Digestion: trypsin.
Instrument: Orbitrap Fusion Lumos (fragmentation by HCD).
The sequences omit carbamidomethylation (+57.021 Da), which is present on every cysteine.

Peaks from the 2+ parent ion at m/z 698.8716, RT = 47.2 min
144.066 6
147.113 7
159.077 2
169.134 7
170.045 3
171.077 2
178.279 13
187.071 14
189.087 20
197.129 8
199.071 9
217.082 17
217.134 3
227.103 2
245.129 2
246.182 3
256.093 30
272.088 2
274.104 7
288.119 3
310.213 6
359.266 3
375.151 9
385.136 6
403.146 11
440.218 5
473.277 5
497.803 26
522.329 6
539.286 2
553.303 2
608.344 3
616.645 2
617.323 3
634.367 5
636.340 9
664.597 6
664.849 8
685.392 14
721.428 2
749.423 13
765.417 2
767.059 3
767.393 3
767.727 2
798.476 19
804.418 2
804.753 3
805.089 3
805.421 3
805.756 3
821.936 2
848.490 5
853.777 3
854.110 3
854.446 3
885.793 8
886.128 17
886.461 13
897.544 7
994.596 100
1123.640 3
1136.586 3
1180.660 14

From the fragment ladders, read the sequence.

Charge 2+ and m/z 698.8716 put the neutral mass of the precursor at 1395.729 Da.

y ladder from the C-terminus, baseline water + proton = 19.018:
y1 147.113: +128.095 = K
y2 246.182: +99.069 = V
y3 359.266: +113.084 = L/I
y4 522.329: +163.063 = Y
y5 685.392: +163.063 = Y
y6 798.476: +113.084 = L/I
y7 897.544: +99.068 = V
y8 994.596: +97.052 = P
y9 1123.640: +129.044 = E
y10 1180.660: +57.020 = G
From the final y ion to the full peptide (MH+): 216.08 = a mass that would fit D + T, or E + S

b series (read from the N-terminus; start 1.007, a proton):
b2 217.082: +216.075 = a mass that would fit D + T, or E + S
b3 274.104: +57.022 = G
b4 403.146: +129.042 = E

Sequence with mass gaps: {216.075}GEPVLYYLVK. I and L are not distinguished.

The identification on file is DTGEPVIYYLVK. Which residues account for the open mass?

DT accounts for the 216.075 gap (calc. 216.075).
Calculated mass 1395.729 Da; observed 1395.729 Da.

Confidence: high
Fragment annotation: 147.113 = y1+, 159.077 = int(TG), 169.134 = int(PV-CO), 187.071 = int(GE), 189.087 = a2+, 197.129 = int(PV), 199.071 = b2-H2O+, 217.082 = b2+, 227.103 = int(EP), 246.182 = y2+, 256.093 = b3-H2O+, 274.104 = b3+, 288.119 = int(TGE), 310.213 = int(PVI), 359.266 = y3+, 375.151 = a4+, 385.136 = b4-H2O+, 403.146 = b4+, 440.218 = int(IYY), 473.277 = int(PVIY), 497.803 = y8++, 522.329 = y4+, 539.286 = int(VIYY), 553.303 = int(IYYL), 636.340 = int(PVIYY), 685.392 = y5+, 749.423 = int(PVIYYL), 798.476 = y6+, 897.544 = y7+, 994.596 = y8+, 1123.640 = y9+, 1180.660 = y10+